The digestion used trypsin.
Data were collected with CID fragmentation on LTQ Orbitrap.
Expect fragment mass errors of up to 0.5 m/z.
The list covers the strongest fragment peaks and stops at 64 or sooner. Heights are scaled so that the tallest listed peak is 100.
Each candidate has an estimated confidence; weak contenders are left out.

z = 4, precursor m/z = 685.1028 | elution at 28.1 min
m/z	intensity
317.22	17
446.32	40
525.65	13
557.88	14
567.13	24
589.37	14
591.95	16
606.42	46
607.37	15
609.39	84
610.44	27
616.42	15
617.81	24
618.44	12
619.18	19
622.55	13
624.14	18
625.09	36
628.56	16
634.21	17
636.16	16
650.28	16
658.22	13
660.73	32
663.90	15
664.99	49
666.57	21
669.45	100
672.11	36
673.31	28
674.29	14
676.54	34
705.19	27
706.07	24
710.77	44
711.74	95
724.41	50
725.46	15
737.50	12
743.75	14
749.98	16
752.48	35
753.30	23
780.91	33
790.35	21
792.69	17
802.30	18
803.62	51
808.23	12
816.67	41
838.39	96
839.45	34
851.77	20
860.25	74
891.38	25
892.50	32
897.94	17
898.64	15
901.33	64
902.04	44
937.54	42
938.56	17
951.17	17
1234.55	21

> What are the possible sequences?
M[Oxidation]SQKDLATKINEKPTVVNDYEAAR
ID confidence: 99%

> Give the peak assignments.
y3+ = 317.22, y4+ = 446.32, b10++ = 567.13, b5-NH3+ = 589.37, b5+ = 606.42, b5+ 13C = 607.37, y5+ = 609.39, y5+ 13C = 610.44, y16+++ = 616.42, b11++ = 624.14, y17+++ = 650.28, b18+++ = 672.11, y19+++ = 711.74, y6+ = 724.41, y6+ 13C = 725.46, y20+++ = 749.98, b13++ = 752.48, b7+ = 790.35, y14++ = 803.62, y7+ = 838.39, y7+ 13C = 839.45, b15++ = 851.77, y15++ = 860.25, b16++ = 901.33, y8+ = 937.54, y8+ 13C = 938.56, y11+ = 1234.55

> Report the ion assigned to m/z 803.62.
The signal at m/z 803.62 is annotated y14++: the last 14 residues (NEKPTVVNDYEAAR), charge 2+.